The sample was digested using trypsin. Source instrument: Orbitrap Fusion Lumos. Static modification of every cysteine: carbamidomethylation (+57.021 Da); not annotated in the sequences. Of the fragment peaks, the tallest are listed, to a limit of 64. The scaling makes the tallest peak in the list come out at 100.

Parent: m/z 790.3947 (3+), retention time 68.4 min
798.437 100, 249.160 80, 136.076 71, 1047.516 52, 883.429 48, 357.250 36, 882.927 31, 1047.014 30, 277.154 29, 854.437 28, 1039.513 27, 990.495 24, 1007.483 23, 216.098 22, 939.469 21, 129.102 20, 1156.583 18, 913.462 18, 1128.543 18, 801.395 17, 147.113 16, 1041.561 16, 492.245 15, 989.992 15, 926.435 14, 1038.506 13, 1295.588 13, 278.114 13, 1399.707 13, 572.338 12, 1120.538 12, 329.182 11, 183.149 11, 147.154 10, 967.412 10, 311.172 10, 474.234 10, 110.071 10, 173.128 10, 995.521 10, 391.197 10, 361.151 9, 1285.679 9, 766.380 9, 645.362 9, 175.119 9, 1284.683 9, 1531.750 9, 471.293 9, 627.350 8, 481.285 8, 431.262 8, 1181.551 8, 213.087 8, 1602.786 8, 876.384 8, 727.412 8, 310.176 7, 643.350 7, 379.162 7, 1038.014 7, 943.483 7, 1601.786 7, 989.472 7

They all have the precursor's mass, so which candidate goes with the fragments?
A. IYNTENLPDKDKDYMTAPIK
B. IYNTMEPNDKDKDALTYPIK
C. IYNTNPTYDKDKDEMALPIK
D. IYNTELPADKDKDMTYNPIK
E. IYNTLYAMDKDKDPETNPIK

(E)
For the b and y ions, the match counts are 9 for A, 9 for B, 9 for C, 10 for D and 20 for E.

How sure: almost certain, 99%
Annotation: 798.437: y7, 249.160: a2, 136.076: imm(Y), 1047.516: y18(2+) M+1, 883.429: y15(2+) M+1, 357.250: y3, 882.927: y15(2+), 1047.014: y18(2+), 277.154: b2, 990.495: y17(2+) M+1, 216.098: int. NT, 939.469: y16(2+), 129.102: y1-H2O, 1156.583: y10, 913.462: y8, 1128.543: y19(2+), 801.395: y14(2+), 147.113: y1, 1041.561: y9, 492.245: b4, 989.992: y17(2+), 1038.506: y18-NH3(2+), 278.114: int. YN, 1399.707: y12, 572.338: y5, 329.182: int. NTL, 311.172: int. NTL-H2O, 474.234: b4-H2O, 391.197: b3, 361.151: int. YNT-H2O, 1285.679: y11 M+1, 1284.683: y11, 471.293: y4, 213.087: int. DP, 1602.786: y14 M+1, 379.162: int. YNT, 1038.014: y18-H2O(2+), 1601.786: y14